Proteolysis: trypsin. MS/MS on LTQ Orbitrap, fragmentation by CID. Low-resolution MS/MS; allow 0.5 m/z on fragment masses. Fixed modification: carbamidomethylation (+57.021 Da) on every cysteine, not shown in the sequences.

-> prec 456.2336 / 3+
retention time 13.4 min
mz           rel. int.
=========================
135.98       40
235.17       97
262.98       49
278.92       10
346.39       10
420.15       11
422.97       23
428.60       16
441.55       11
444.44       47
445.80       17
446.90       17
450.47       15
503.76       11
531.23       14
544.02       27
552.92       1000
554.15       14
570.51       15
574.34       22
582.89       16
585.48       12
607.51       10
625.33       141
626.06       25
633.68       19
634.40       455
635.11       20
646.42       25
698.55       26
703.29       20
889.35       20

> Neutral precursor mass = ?
With 1.00728 as the proton mass, (m/z − 1.00728) × 3 = 1365.679 Da.

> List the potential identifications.
1. VYSKADEDIQAK - confident, 99%

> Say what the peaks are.
Y immonium at 135.98; a2 at 235.17; b2 at 262.98; y10++ at 552.92; y5 at 574.34; y11-H2O++ at 625.33; y11++ at 634.40; y6 at 703.29; y8 at 889.35

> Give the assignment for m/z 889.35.
At m/z 889.35 the ion is y8, which denotes the last 8 residues (ADEDIQAK), charge 1+.